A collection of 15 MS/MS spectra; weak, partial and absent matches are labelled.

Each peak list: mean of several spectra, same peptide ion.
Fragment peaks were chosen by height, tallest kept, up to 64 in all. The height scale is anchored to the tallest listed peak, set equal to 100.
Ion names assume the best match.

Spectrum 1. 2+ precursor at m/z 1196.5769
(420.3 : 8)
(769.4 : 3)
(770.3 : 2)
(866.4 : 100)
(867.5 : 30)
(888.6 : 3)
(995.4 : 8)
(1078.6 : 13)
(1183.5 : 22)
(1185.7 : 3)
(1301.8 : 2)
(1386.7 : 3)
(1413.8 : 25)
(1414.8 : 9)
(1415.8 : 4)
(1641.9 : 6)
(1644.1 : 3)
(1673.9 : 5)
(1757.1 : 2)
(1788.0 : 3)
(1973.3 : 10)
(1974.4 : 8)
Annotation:
769.4	y6
1183.5	y10
420.3	b1
995.4	b6
1413.8	b10
1078.6	b7-H2O
866.4	y7 or b5
770.3	y6 M+1
1414.8	b10 M+1
Sequences that fit:
1. [iTRAQ8plex]-DVSMEETLGFIPGMENYR: 90%

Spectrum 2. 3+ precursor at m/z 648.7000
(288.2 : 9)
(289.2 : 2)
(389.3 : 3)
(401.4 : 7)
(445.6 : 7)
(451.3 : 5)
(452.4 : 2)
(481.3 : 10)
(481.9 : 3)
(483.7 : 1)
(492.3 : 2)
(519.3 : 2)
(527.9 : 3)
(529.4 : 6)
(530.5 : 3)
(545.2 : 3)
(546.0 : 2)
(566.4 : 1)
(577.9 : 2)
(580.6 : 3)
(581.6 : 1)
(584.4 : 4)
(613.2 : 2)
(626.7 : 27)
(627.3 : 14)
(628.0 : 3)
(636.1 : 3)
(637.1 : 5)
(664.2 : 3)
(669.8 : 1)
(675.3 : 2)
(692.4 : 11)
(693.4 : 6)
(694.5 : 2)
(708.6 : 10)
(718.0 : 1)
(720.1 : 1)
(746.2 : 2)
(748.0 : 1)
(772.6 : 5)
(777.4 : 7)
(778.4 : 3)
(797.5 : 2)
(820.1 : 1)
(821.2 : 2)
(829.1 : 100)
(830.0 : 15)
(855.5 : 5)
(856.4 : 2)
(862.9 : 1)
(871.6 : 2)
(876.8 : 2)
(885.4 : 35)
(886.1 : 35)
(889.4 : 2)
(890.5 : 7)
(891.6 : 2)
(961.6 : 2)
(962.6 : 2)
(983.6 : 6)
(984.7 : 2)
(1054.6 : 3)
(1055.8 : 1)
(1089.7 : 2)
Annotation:
288.2	y2
401.4	y3
529.4	y4
692.4	y5
855.5	y6
983.6	y7
492.3	y7²⁺
1054.6	y8
527.9	y8²⁺
584.4	y9²⁺
664.2	b4
777.4	b5
890.5	b6
961.6	b7
481.3	b7²⁺
1089.7	b8
626.7	b9²⁺
708.6	b10²⁺
772.6	b11²⁺
829.1	b12²⁺
885.4	b13²⁺
530.5	y4 M+1
693.4	y5 M+1
778.4	b5 M+1
856.4	y6 M+1
891.6	b6 M+1
984.7	y7 M+1
1055.8	y8 M+1
Sequences that fit:
1. [iTRAQ8plex]-GSSQIIAQYYQLIR: 90%

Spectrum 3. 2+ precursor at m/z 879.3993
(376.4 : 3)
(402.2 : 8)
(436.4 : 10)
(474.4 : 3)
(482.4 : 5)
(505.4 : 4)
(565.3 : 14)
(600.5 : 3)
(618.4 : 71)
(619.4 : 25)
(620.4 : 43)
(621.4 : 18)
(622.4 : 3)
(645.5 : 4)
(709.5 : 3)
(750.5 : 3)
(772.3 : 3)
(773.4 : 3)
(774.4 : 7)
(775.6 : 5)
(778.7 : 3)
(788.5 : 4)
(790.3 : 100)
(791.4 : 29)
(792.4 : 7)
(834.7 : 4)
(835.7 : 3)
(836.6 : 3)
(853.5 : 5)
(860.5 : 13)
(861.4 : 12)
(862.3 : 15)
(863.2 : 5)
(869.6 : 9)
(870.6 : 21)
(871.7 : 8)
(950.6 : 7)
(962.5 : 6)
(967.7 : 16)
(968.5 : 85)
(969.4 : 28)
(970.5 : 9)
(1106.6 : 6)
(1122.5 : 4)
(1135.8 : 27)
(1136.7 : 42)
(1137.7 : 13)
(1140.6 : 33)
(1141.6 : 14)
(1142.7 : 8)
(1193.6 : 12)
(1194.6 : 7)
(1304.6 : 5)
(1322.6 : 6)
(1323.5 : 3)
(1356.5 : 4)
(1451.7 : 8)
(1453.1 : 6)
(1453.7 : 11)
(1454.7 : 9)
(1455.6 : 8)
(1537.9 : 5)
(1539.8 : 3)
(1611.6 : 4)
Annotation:
402.2	y3
618.4	y5
790.3	y7
962.5	y9
1106.6	y11
1193.6	y12
1322.6	y13
436.4	b1
565.3	b2
709.5	b4
853.5	b6
968.5	b7
1140.6	b9
1356.5	b11
772.3	y7-H2O
773.4	y7-NH3
1304.6	y13-H2O
950.6	b7-H2O
1122.5	b9-H2O
870.6	prec-H2O²⁺
619.4	y5 M+1
791.4	y7 M+1
969.4	b7 M+1
1141.6	b9 M+1
1194.6	y12 M+1
1323.5	y13 M+1
Sequences that fit:
1. [iTRAQ8plex]-MESGSGN[Deamidated]GDSEVQR: 99%

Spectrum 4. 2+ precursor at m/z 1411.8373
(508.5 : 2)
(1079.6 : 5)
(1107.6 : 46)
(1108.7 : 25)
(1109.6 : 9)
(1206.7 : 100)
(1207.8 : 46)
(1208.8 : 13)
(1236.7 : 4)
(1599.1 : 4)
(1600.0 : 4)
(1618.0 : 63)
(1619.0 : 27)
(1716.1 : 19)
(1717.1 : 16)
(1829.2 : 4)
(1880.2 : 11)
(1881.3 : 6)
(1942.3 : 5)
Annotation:
508.5	y2
1108.7	y7
1236.7	y8
1716.1	y13
1107.6	b7
1206.7	b8
1599.1	y12-H2O
1079.6	a7
1109.6	y7 M+1
1207.8	b8 M+1
1717.1	y13 M+1
Sequences that fit:
1. [iTRAQ8plex]-ALDLNLYVPVALQLLLTC[Carbamidomethyl]GK[iTRAQ8plex]: 90%

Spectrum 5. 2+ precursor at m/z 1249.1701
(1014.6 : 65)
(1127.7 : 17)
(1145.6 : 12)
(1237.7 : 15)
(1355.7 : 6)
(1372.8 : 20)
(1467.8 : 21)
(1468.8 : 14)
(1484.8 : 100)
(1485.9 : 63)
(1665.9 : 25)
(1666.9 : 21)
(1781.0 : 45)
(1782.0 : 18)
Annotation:
1467.8	y10
1665.9	y12
1484.8	b11
1237.7	y8-NH3
1127.7	b8-NH3
1468.8	y10 M+1
1485.9	b11 M+1
1666.9	y12 M+1
Sequences that fit:
1. [iTRAQ8plex]-NIADNPTNVQLPGMYNK[iTRAQ8plex]: 60%

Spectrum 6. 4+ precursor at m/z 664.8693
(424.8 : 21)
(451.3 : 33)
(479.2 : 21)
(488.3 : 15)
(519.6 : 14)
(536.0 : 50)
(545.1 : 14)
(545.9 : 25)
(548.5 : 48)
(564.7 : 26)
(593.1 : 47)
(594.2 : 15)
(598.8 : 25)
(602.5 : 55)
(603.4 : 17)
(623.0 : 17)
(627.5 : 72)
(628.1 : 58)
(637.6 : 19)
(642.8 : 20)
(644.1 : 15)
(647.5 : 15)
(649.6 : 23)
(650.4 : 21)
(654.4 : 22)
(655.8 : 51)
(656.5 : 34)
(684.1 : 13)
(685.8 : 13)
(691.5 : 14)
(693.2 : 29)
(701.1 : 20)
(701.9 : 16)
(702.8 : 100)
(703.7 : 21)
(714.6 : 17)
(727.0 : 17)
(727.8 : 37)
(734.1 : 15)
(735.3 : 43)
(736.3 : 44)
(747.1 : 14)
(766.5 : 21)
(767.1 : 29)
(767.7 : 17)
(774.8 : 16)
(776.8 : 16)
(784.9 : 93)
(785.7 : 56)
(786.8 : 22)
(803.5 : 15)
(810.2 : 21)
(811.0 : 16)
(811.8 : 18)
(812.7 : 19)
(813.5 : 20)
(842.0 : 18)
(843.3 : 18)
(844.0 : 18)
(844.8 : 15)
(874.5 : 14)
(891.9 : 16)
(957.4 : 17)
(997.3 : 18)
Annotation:
451.3	y1
627.5	y7²⁺
727.8	y9²⁺
784.9	y10²⁺
891.9	y12²⁺
803.5	b5
874.5	b6
602.5	b9²⁺
702.8	b11²⁺
Sequences that fit:
1. [iTRAQ8plex]-NVDGLATLDLSYNQFHLK[iTRAQ8plex]: 99%

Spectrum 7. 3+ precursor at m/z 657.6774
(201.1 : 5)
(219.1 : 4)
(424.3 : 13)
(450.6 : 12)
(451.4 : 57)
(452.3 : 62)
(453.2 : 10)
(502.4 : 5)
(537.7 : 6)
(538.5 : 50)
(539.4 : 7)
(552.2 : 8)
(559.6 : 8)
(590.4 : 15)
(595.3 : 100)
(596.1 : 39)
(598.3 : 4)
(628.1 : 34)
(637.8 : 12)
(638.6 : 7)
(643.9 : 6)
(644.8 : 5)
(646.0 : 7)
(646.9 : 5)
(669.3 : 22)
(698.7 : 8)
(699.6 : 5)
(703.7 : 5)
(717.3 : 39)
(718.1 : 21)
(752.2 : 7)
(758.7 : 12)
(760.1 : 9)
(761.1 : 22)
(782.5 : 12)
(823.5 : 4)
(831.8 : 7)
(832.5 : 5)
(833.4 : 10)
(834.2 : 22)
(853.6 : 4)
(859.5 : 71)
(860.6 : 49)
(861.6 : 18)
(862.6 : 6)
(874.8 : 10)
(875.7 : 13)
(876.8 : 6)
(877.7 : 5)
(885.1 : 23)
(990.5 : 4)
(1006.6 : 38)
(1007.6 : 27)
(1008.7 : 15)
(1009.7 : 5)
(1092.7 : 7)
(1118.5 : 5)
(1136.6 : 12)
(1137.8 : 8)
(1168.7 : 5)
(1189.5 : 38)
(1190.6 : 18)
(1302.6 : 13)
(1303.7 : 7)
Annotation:
451.4	y1
538.5	y2
669.3	y3
782.5	y4
853.6	y5
452.3	b1
990.5	b5
1118.5	b6
1189.5	b7
595.3	b7²⁺
1302.6	b8
717.3	b9²⁺
761.1	b10²⁺
424.3	a1
453.2	b1 M+1
539.4	y2 M+1
1190.6	b7 M+1
1303.7	b8 M+1
Sequences that fit:
1. [iTRAQ8plex]-FMDEYQAIMSK[iTRAQ8plex]: 99%

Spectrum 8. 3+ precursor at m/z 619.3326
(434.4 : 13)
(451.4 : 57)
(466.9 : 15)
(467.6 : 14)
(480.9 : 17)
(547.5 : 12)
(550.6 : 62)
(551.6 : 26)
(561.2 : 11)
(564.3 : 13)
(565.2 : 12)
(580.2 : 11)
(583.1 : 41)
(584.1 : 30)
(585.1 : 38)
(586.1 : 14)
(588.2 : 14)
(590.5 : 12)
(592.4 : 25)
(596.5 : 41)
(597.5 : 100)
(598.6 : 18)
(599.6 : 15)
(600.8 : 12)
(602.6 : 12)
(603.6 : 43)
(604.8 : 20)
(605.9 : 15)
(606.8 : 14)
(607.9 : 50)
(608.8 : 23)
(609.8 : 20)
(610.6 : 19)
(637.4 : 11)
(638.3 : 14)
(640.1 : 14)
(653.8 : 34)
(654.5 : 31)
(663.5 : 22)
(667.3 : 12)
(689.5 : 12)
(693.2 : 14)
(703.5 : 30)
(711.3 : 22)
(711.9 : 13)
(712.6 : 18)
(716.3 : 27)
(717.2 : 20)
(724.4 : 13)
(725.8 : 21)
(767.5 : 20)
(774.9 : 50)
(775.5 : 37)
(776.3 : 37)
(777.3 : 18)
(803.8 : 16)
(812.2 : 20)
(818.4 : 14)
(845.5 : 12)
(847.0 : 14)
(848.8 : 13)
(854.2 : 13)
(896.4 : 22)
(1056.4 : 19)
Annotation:
451.4	y1
550.6	y2
663.5	y3
480.9	y5²⁺
711.9	y9²⁺
767.5	b4
896.4	b5
1056.4	b6
597.5	b7²⁺
653.8	b8²⁺
434.4	b1 or y1-NH3
638.3	b3 or y8²⁺
551.6	y2 M+1
Sequences that fit:
1. [iTRAQ8plex]-EFGEEC[Carbamidomethyl]HLVK[iTRAQ8plex]: 99%

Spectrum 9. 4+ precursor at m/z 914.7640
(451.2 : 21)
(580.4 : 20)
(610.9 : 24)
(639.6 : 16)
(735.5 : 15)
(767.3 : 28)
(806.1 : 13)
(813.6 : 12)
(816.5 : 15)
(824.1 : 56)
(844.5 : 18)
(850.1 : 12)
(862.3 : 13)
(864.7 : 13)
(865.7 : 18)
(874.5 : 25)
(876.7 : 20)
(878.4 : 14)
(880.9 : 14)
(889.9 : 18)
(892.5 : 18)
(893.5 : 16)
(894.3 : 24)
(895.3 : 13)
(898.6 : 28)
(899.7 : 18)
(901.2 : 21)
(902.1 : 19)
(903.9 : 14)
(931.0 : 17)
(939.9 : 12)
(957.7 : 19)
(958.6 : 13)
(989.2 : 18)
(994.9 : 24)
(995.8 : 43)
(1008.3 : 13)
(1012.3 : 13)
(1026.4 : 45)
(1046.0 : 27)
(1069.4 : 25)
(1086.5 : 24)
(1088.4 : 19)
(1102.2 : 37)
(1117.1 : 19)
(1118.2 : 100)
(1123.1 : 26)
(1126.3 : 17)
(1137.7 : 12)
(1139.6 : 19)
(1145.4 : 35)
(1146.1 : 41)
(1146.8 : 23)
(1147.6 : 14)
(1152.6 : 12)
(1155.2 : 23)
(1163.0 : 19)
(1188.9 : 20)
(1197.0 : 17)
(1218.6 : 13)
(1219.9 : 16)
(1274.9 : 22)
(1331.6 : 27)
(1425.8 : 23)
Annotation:
451.2	y1
580.4	y2
824.1	b10²⁺
1046.0	b15²⁺
1102.2	b16²⁺
1152.6	b17²⁺
1274.9	b19²⁺
1331.6	b20²⁺
1425.8	b22²⁺
995.8	y6 or b14²⁺
Sequences that fit:
1. [iTRAQ8plex]-K[iTRAQ8plex]ANLQDLAALTGGEVITDELGMNLEK[iTRAQ8plex]: 90%

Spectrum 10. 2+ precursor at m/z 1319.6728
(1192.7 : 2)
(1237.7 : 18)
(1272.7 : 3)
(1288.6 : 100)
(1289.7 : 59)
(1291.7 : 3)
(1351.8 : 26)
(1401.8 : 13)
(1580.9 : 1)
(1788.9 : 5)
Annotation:
1288.6	y12
1401.8	y13
1788.9	y16
1237.7	b8
1289.7	y12 M+1
Sequences that fit:
1. [iTRAQ8plex]-FAQAQNC[Carbamidomethyl]LLPMGVTSENVAQR: 60%

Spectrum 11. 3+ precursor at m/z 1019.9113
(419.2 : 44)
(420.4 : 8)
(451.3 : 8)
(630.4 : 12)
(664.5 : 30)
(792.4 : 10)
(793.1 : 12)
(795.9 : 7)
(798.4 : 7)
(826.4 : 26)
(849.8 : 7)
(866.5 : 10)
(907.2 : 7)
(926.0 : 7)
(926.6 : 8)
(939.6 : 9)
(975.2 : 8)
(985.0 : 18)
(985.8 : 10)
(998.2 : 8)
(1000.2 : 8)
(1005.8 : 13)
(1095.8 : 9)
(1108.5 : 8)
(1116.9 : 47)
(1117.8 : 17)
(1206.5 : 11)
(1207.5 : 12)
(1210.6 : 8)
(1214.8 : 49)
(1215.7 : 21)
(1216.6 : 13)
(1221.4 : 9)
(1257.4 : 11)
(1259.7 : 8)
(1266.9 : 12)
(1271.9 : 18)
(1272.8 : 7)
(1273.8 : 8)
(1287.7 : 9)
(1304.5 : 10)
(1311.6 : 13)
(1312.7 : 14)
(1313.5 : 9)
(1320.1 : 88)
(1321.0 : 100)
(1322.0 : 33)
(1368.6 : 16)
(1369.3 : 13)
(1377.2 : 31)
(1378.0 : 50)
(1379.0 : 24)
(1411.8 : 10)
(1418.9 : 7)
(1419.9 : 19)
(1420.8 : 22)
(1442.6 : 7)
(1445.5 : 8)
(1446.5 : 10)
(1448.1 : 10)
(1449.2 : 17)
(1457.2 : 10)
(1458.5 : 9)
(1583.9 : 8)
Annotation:
451.3	y1
664.5	y3
866.5	y5
1207.5	y8
1583.9	y11
792.4	y11²⁺
849.8	y12²⁺
1116.9	y17²⁺
1214.8	y19²⁺
1271.9	y20²⁺
1320.1	y21²⁺
419.2	b1
630.4	b3
826.4	b5
926.0	b14²⁺
1304.5	b21²⁺
798.4	a5
420.4	b1 M+1
Sequences that fit:
1. [iTRAQ8plex]-NPNPVPIPLIDVNYLVESDGRK[iTRAQ8plex]: 90%

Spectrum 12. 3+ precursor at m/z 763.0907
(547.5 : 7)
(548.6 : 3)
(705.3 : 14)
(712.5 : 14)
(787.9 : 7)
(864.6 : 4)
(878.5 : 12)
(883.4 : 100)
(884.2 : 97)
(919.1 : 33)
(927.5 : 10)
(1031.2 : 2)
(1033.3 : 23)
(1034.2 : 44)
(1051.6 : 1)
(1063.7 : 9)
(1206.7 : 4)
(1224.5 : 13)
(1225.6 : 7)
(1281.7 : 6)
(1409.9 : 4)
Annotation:
878.5	y5
1063.7	y8
1224.5	b8
1281.7	b9
1409.9	b11
705.3	b11²⁺
883.4	b14²⁺
1206.7	b8-H2O
1225.6	b8 M+1
Sequences that fit:
1. [iTRAQ8plex]-FLNALETMGGADQLAK[iTRAQ8plex]: 90%

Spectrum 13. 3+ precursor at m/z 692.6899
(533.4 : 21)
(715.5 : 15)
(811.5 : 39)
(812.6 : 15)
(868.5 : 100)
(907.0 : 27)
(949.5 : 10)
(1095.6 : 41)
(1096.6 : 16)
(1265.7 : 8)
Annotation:
533.4	y5
811.5	y7
868.5	y8
1095.6	b7
1265.7	b9
907.0	b14-H2O²⁺
812.6	y7 M+1
1096.6	b7 M+1
Sequences that fit:
1. [iTRAQ8plex]-NIADTEFLGYDSLSAR: 90%

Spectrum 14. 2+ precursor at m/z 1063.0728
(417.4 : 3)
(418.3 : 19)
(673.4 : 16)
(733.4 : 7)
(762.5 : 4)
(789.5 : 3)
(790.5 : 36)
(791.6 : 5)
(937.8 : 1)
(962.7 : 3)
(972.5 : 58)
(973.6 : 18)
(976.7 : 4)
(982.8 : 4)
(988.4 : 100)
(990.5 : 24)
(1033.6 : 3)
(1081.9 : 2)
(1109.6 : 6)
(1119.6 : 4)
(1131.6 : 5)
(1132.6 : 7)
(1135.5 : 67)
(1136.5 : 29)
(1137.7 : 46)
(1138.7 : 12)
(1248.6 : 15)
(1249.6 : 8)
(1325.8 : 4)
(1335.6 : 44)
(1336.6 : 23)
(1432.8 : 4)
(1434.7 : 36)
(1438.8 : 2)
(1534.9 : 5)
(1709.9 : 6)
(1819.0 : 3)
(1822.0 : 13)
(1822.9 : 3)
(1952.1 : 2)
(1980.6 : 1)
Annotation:
733.4	y5
988.4	y8
1135.5	y9
1248.6	y10
1335.6	y11
1434.7	y12
418.3	b1
790.5	b5
990.5	b7
1137.7	b8
1822.0	b14
673.4	b4-H2O
972.5	b7-H2O
1119.6	b8-H2O
1432.8	b12-NH3
762.5	a5
962.7	a7
1109.6	a8
791.6	b5 M+1
973.6	b7-H2O M+1
1136.5	y9 M+1
1138.7	b8 M+1
1249.6	y10 M+1
1336.6	y11 M+1
1822.9	b14 M+1
Sequences that fit:
1. [iTRAQ8plex]-ISSVVSLFPSAGWWER: 99%

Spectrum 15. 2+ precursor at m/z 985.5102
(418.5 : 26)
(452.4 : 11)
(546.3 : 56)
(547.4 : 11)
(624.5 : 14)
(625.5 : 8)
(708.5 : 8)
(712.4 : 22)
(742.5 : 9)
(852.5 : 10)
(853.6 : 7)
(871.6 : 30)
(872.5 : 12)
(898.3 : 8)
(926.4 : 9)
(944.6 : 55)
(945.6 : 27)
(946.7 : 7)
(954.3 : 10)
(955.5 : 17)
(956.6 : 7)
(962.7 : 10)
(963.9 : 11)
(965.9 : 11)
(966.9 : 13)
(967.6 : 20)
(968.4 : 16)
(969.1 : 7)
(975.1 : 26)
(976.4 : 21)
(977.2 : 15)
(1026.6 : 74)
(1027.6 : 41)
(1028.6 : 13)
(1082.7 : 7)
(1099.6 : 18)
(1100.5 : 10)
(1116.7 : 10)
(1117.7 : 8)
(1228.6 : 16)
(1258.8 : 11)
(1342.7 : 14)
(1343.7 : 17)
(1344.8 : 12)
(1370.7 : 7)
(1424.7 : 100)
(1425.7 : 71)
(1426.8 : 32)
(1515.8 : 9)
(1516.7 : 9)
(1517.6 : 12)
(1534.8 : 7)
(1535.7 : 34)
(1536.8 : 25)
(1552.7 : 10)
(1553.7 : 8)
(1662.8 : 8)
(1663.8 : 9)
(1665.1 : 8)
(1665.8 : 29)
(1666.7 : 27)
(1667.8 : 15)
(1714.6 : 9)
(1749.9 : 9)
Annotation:
712.4	y6
955.5	y9
1026.6	y10
1228.6	y12
1424.7	y14
1552.7	y15
418.5	b1
546.3	b2
742.5	b4
944.6	b6
1258.8	b10
1534.8	y15-H2O
1535.7	y15-NH3
976.4	prec-H2O²⁺
547.4	b2 M+1
945.6	b6 M+1
956.6	y9 M+1
1027.6	y10 M+1
1425.7	y14 M+1
1536.8	y15-NH3 M+1
1553.7	y15 M+1
Sequences that fit:
1. [iTRAQ8plex]-LQPVSDAGGEATTYTR: 90%

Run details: The biological source of the sample is Arabidopsis thaliana. Fragment ions were generated by CID. The fragment scans are low resolution (about ±0.5 m/z).